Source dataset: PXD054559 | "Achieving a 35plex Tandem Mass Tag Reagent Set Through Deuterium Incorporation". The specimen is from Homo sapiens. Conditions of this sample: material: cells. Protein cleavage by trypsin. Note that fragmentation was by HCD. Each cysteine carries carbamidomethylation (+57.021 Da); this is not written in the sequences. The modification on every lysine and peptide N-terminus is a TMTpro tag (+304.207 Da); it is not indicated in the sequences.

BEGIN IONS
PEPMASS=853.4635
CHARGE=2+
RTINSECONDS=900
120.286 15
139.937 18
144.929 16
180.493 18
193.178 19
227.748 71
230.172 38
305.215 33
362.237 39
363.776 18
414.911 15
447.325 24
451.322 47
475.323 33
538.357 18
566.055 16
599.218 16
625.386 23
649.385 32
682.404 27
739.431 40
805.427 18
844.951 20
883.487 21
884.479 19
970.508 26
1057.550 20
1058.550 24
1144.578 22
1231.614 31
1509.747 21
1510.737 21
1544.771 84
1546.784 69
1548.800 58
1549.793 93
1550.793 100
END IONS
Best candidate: GLSSSSGSGGSSK (0.99)
Modified residues: only the fixed ones
Calculated mass: 1704.9139 Da
Precursor error: -0.9 ppm
Cleavages seen: 11 of 12
From protein: SH3 domain-binding protein 5 (SH3BP5, O60239)
Position in protein: 403-415
Residues whose order the peaks leave open: G7-S8
Matched peaks: 305.215: intact tag, 362.237: b1, 447.325: a2, 451.322: y1, 475.323: b2, 538.357: y2, 625.386: y3, 649.385: b4, 682.404: y4, 739.431: y5, 844.951: precursor-NH3^2, 883.487: y7, 970.508: y8, 1057.550: y9, 1058.550: y9+i, 1144.578: y10, 1231.614: y11